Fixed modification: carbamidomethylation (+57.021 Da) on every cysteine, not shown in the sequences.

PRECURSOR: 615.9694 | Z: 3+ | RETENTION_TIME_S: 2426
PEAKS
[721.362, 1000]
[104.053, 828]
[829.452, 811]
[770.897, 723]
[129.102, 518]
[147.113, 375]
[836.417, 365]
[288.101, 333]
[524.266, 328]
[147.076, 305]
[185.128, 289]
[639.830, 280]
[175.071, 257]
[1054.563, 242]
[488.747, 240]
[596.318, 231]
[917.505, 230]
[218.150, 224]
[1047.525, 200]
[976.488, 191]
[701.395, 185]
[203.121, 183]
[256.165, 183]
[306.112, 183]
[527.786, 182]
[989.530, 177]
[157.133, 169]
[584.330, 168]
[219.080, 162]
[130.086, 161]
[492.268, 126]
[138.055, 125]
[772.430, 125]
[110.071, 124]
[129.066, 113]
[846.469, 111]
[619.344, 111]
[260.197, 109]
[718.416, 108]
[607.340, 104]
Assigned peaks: 147.113: y1 +K | 218.150: y2 +A | 619.344: y6 | 718.416: y7 +V | 846.469: y8 +Q | 917.505: y9 +A | 1054.563: y10 +H | 527.786: y10^2 | 596.318: y11^2 +H | 639.830: y12^2 +S | 721.362: y13^2 +Y | 770.897: y14^2 +V | 836.417: y15^2 +M | 175.071: b2 +SS | 306.112: b3 +M | 129.102: y1-18 | 130.086: y1-17 | 288.101: b3-18 | 147.076: a2 | 157.133: int. IA-28 | 185.128: int. IA | 219.080: int. SM | 104.053: imm M | 110.071: imm H
Putative IDs:
- SSMVYSHHAQVSNSIAK 99%
Molecular formula: C78H124N24O26S
Precursor error: +1.3 ppm
Explained intensity: 69%
Cleavages seen: 12 of 16
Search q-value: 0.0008
Cleavage: one end was not made by the enzyme
Order taken from the database: S12-I15

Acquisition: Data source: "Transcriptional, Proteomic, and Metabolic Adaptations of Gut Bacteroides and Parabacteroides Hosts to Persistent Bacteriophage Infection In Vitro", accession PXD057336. The protein sample was treated with trypsin for digestion. Spectra were acquired by HCD fragmentation; the instrument was Orbitrap Exploris 480.